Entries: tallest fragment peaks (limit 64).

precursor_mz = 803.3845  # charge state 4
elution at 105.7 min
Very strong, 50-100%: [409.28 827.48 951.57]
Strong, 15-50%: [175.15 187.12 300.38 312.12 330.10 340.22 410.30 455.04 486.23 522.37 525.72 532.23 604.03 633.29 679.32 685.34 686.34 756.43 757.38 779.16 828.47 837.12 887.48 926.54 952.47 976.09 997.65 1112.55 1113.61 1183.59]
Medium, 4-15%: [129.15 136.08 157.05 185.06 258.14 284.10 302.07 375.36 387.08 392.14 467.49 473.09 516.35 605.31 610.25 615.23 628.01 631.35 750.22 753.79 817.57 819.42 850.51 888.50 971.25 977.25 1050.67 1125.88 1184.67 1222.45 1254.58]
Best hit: IRDFM(+15.99)ASNVDGFDTLEEAADAVAAYLPHR - confident, 99%
Bonds covered: 15 of 28
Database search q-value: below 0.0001
Protein match: Hydrolase, alpha/beta fold family protein (MSMEG_5209, A0R2R7)
Residues: 149-177
Precursor neutral mass: 3209.509 Da
Labelled peaks: y7 827.48 | y3 409.28 | b8 951.57 | y6 756.43 | y8 926.54 | y4 522.37 | y1 175.15 | b5^2 340.22 | b5 679.32 | y11 1183.59 | y7 M+1 828.47 | y10 1112.55 | y5 or b12^2 685.34 | b8 M+1 952.47 | y9 997.65 | b9^2 525.72 | y2 312.12 | y3 M+1 410.30 | y10 M+1 1113.61 | b4 532.23 | y6 M+1 757.38 | y11 M+1 1184.67 | y12^2 628.01 | y12 or b24-H2O^2 1254.58 | b7-H2O 819.42 | Y immonium 136.08

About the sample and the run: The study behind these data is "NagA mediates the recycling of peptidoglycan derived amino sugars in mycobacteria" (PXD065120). The sample derives from Mycolicibacterium smegmatis. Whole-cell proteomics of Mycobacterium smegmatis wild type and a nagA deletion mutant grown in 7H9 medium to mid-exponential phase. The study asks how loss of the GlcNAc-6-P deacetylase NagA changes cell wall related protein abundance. The peptides come from proteins digested with trypsin. The mass spectrometer was Orbitrap Fusion. Expect fragment mass errors of up to 0.5 m/z.